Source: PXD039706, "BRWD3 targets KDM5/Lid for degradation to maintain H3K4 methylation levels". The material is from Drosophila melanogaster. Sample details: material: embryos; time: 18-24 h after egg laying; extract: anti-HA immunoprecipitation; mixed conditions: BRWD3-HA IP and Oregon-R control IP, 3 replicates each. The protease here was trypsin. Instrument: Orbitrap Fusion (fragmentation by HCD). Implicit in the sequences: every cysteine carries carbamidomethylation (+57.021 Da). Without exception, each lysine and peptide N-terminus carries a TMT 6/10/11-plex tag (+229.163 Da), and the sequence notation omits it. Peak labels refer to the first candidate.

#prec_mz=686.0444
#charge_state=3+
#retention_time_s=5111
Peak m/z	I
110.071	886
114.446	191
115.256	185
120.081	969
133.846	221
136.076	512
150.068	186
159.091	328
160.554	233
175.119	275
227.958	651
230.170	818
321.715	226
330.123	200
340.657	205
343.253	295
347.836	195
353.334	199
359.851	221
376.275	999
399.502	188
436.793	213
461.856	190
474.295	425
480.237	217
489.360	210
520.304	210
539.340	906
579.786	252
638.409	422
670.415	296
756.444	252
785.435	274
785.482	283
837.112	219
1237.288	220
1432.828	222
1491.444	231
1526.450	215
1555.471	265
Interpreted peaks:
y1 376.275
y2 539.340
y3 638.409
y4 785.482
b1 343.253
b2 474.295
b4 670.415
b5 785.435
imm(F) 120.081
imm(Y) 136.076
intact tag 230.170
Interpretation: LMPVDSGNDLFVYK
Match confidence: high, 99%
Other possibilities: none
Monoisotopic mass: 2055.1116 Da | Intensity explained: 45% | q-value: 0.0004 | Protein: protein O-GlcNAcase (Oga, Q9VDC9) | Location: 774-787 | Organism: Drosophila melanogaster | Neutral mass: 2055.111 Da